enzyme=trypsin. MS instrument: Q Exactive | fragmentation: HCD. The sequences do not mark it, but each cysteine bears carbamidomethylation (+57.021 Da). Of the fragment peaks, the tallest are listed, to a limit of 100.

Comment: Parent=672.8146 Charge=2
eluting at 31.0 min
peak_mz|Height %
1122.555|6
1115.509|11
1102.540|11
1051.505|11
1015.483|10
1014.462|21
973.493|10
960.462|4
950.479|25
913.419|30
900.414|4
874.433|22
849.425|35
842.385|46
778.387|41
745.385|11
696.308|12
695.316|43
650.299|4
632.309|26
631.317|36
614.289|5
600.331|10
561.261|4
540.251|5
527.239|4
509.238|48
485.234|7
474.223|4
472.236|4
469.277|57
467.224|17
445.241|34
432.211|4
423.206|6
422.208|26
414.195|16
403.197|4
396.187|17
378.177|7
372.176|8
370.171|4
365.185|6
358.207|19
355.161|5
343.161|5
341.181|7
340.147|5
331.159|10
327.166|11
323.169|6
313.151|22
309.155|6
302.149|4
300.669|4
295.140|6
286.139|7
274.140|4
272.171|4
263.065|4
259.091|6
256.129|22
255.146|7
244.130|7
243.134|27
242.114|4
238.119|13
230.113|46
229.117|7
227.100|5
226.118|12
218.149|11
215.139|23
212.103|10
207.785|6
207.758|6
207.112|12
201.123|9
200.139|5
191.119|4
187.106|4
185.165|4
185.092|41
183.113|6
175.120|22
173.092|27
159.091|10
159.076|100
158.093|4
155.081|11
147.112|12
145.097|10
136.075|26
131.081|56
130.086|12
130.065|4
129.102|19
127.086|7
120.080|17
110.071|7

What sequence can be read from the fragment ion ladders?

The uncharged mass of the precursor at m/z 672.8146 (2+) is 1343.615 Da.

With water plus a proton (19.018) as the starting point, the y ladder from the C-terminus reads:
y1 147.112: +128.094 = K
y2 218.149: +71.037 = A
y3 365.185: +147.036 = M(+15.99)
y4 422.208: +57.023 = G
y5 509.238: +87.030 = S
y6 695.316: +186.078 = W
y7 842.385: +147.069 = F
y8 913.419: +71.034 = A
y9 1014.462: +101.043 = T
y10 1115.509: +101.047 = T
The whole peptide (MH+) lies 229.11 above the last y ion, matching maybe Q + T; order not shown

We read the b series from the N-terminus, starting from a proton (1.007):
b2 159.076: +158.069 = maybe A + S, or G + T; order not shown
b3 230.113: +71.037 = A
b4 331.159: +101.046 = T
b5 432.211: +101.052 = T

What the steps support is {158.069}ATTAFWSGM(ox)AK; they leave the rest open.

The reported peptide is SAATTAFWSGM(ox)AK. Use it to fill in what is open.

The gap of 158.069 is SA, calculated 158.069.
Total: 1343.618 Da calculated, 1343.615 Da from the precursor.

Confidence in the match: very strong
Labelled peaks:
b2	159.08
a2	131.08
y5	509.24
y7	842.39
b3	230.11
y6	695.32
y7-CH4SO	778.39
y6-CH4SO	631.32
y8-CH4SO	849.43
y5-CH4SO	445.24
y8	913.42
int(AT)	173.09
y4	422.21
b7-H2O	632.31
int(ATT-H2O)	256.13
b4-H2O	313.15
y9	1014.46
y4-CH4SO	358.21
y1-H2O	129.10
Imm-F	120.08
b5-H2O	414.20
y1	147.11
int(AAT-H2O)	226.12
y1-NH3	130.09
int(AT-H2O)	155.08
y10	1115.51
y2	218.15
int(AT-CO)	145.10
Imm-W	159.09
b3-H2O	212.10
b4	331.16
y2-NH3	201.12
int(AAT)	244.13
b6-H2O	485.23
y3	365.19
y11-CH4SO	1122.56
y2-H2O	200.14
b5	432.21
int(ATT)	274.14